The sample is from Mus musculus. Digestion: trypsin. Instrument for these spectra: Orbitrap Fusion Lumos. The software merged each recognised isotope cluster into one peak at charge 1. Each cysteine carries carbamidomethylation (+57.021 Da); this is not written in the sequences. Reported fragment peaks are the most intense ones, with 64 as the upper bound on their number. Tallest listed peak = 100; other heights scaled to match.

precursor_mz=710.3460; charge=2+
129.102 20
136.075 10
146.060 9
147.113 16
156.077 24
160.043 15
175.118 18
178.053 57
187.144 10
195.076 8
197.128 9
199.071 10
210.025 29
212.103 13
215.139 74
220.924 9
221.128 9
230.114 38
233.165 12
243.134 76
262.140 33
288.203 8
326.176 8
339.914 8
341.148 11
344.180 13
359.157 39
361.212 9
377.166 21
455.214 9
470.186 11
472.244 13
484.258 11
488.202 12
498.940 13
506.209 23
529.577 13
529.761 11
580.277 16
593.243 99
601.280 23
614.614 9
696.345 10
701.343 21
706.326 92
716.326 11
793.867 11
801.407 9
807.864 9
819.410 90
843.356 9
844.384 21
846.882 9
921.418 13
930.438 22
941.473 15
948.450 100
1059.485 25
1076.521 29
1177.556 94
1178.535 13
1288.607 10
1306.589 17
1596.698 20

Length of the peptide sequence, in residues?
It contains 12 residues.

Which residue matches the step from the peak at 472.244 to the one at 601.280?
The residue matching the gap of 129.036 is glutamate (E), residue mass 129.043.

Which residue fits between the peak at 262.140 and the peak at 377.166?
Difference 115.026, in line with aspartate (D) (residue mass 115.027).

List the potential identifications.
LETQEILSEDDK
Match confidence: near certain, 99%

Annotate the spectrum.
129.102 y1-H2O | 147.113 y1 | 212.103 internal-TQ-H2O | 215.139 a2 | 230.114 internal-TQ | 243.134 b2 | 262.140 y2 | 326.176 b3-H2O | 344.180 b3 | 359.157 y3-H2O | 377.166 y3 | 455.214 b4-NH3 | 472.244 b4 | 488.202 y4-H2O | 506.209 y4 | 529.761 y9-H2O^2+ | 580.277 y10-H2O^2+ | 593.243 y5 | 601.280 b5 | 701.343 precursor-H2O^2+ | 706.326 y6 | 801.407 y7-H2O | 819.410 y7 | 930.438 y8-H2O | 948.450 y8 | 1059.485 y9-NH3 | 1076.521 y9 | 1177.556 y10 | 1288.607 y11-H2O | 1306.589 y11

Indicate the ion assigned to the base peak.
Identity of m/z 948.450: y8 - the last 8 residues (EILSEDDK), charge 1+.

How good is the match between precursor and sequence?
The error is -0.2 ppm, given a calculated m/z of 710.3461.

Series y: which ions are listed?
y1, y2, y3, y4, y5, y6, y7, y8, y9, y10 and y11.

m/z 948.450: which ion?
The ion at m/z 948.450 is y8, corresponding to the last 8 residues (EILSEDDK), charge 1+.